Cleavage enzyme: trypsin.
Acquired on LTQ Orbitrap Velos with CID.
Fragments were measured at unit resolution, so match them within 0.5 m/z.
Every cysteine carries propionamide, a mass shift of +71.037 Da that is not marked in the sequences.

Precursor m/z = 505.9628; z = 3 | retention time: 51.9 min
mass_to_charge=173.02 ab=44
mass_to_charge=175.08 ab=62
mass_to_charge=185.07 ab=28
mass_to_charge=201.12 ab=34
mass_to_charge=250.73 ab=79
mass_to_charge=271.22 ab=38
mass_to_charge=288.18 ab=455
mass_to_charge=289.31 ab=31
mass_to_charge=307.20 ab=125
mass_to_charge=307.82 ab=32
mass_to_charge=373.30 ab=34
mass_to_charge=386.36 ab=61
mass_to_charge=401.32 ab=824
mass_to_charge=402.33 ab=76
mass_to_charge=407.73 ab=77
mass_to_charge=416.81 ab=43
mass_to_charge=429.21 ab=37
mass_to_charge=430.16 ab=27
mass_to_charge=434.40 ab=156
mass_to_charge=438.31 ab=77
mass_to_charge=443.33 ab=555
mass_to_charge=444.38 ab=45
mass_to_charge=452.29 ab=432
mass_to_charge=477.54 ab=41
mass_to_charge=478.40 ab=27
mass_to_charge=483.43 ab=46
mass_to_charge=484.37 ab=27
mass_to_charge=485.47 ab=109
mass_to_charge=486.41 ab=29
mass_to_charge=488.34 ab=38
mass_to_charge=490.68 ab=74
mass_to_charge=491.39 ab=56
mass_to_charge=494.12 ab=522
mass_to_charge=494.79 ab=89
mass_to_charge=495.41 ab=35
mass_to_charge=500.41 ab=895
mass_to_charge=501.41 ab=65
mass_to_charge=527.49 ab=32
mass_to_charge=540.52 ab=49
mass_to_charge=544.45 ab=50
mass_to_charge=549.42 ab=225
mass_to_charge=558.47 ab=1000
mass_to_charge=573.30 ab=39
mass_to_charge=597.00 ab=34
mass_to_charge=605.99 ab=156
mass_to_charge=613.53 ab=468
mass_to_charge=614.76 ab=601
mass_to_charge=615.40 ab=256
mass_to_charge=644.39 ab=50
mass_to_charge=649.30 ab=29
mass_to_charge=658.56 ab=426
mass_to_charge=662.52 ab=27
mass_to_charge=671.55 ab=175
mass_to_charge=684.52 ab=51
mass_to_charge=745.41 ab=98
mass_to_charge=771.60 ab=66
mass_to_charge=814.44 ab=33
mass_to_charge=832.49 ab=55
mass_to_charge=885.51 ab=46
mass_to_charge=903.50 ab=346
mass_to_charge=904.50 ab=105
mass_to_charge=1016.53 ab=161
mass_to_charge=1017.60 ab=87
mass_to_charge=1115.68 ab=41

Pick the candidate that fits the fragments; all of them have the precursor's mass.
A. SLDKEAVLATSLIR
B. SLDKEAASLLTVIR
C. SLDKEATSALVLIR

C, sequence SLDKEATSALVLIR.

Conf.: 99%
Labelled peaks:
* 175.08 = y1
* 201.12 = b2
* 250.73 = y4++
* 271.22 = y2-NH3
* 288.18 = y2 or a3
* 307.20 = y5++
* 373.30 = b7++
* 386.36 = y7++
* 401.32 = y3
* 402.33 = y3 iso1
* 416.81 = b8++
* 443.33 = b9-H2O++
* 452.29 = b9++
* 483.43 = y4-NH3
* 500.41 = y4
* 501.41 = y4 iso1
* 549.42 = b11-H2O++
* 558.47 = b11++
* 573.30 = b5
* 605.99 = b12-H2O++
* 613.53 = y5
* 614.76 = b12++
* 644.39 = b6
* 658.56 = y12++
* 671.55 = b13++
* 684.52 = y6
* 745.41 = b7
* 771.60 = y7
* 814.44 = b8-H2O
* 832.49 = b8
* 885.51 = b9-H2O
* 903.50 = b9
* 904.50 = b9 iso1
* 1016.53 = b10
* 1017.60 = b10 iso1
* 1115.68 = b11